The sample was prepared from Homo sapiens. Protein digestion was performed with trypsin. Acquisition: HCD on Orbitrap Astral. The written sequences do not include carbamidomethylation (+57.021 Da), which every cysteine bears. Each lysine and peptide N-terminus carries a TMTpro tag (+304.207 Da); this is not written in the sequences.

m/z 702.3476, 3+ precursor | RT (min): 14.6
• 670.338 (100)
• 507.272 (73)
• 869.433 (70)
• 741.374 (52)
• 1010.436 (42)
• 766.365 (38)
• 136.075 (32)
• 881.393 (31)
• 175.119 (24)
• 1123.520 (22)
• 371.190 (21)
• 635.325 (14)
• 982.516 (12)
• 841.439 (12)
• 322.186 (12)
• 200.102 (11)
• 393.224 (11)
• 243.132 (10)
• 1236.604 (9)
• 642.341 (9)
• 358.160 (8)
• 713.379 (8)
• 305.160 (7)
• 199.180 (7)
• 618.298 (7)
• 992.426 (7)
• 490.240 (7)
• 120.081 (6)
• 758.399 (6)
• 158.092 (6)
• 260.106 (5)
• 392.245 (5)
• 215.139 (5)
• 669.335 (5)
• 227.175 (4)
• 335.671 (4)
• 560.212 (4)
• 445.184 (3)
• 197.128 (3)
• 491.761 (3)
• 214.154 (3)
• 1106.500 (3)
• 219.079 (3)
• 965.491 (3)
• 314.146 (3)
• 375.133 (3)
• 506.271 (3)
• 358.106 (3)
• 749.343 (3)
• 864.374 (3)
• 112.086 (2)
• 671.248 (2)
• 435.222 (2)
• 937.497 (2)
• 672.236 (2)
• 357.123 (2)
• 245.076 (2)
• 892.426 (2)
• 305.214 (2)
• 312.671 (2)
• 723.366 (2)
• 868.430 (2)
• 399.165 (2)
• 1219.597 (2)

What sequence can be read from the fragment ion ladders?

The neutral mass is 2104.021 Da for the 3+ precursor at m/z 702.3476.

Reading the y ions from the C-terminus, with water plus a proton (19.018) as the start:
y1 175.119: +156.101 = R
y2 322.186: +147.067 = F
y3 393.224: +71.038 = A
y5 635.325: +242.101 = a gap that may be N + Q (this step gives no order)
y6 766.365: +131.040 = M
y7 881.393: +115.028 = D
y8 1010.436: +129.043 = E
y9 1123.520: +113.084 = L/I
y10 1236.604: +113.084 = L/I
What remains between the final y ion and the whole peptide (MH+)? 868.42 = a stretch that the mass alone does not identify

b ions read from the N-terminal end; the starting point is a proton (1.007):
b1 392.245: +391.238 = S with the terminal +304.21
b2 507.272: +115.027 = D
b3 670.338: +163.066 = Y
b4 741.374: +71.036 = A
b5 869.433: +128.059 = Q
b6 982.516: +113.083 = L/I

Sequence with mass gaps: SDYAQLLEDM(242.101 Da)AFR. Mass does not tell L from I, so L stands for either.

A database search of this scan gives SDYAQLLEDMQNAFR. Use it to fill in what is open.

QN accounts for the 242.101 gap (calc. 242.102).
Its calculated mass is 2104.022 Da, and the precursor gives 2104.021.

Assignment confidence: 99%
Fragment matches:
112.086,imm. R-NH3
120.081,imm. F
136.075,imm. Y
158.092,y(1)-NH3
175.119,y(1)
199.180,int. LL-CO
200.102,int. AQ
215.139,int. LE-CO
227.175,int. LL
243.132,int. LE
245.076,int. ED
260.106,int. MQ
305.160,y(2)-NH3
305.214,whole tag
314.146,int. QNA
322.186,y(2)
358.160,int. LED
375.133,int. DMQ
392.245,b(1)
393.224,y(3)
445.184,int. MQNA
490.240,y(4)-NH3
507.272,b(2)
618.298,y(5)-NH3
635.325,y(5)
642.341,a(3)
670.338,b(3)
713.379,a(4)
723.366,b(4)-H2O
741.374,b(4)
749.343,y(6)-NH3
766.365,y(6)
841.439,a(5)
864.374,y(7)-NH3
869.433,b(5)
881.393,y(7)
965.491,b(6)-NH3
982.516,b(6)
992.426,y(8)-H2O
1010.436,y(8)
1106.500,y(9)-NH3
1123.520,y(9)
1236.604,y(10)